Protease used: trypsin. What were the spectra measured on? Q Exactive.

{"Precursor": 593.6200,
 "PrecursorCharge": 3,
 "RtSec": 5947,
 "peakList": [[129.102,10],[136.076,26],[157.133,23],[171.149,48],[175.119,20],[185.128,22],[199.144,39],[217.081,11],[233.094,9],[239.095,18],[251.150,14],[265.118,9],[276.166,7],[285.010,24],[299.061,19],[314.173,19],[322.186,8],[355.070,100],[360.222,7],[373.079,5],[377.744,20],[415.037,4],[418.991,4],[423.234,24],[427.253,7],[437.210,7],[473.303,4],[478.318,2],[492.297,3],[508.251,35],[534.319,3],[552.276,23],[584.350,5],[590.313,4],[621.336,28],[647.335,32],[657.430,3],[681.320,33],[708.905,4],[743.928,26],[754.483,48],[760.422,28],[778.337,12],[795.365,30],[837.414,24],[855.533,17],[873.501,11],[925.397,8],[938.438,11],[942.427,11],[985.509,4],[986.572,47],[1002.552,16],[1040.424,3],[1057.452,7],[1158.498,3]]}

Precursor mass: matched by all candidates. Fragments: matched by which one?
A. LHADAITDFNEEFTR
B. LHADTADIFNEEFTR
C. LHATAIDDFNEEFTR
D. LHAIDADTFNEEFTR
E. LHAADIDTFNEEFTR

A (LHADAITDFNEEFTR). Matched b and y ions by option: 15 for A, 11 for B, 11 for C, 12 for D and 13 for E.

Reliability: 0.99
Matched peaks:
  175.119 y1
  251.150 b2
  276.166 y2
  322.186 b3
  423.234 y3
  437.210 b4
  508.251 b5
  552.276 y4
  621.336 b6
  681.320 y5
  778.337 y6-NH3
  795.365 y6
  837.414 b8
  925.397 y7-NH3
  942.427 y7
  1040.424 y8-NH3
  1057.452 y8
  1158.498 y9
Likely co-fragmented peptide: VVMTPALLAAAK (2+, m/z 592.86): b2 199.144, y4 360.222, y7 657.430, y8 754.483, y9 855.533, y10 986.572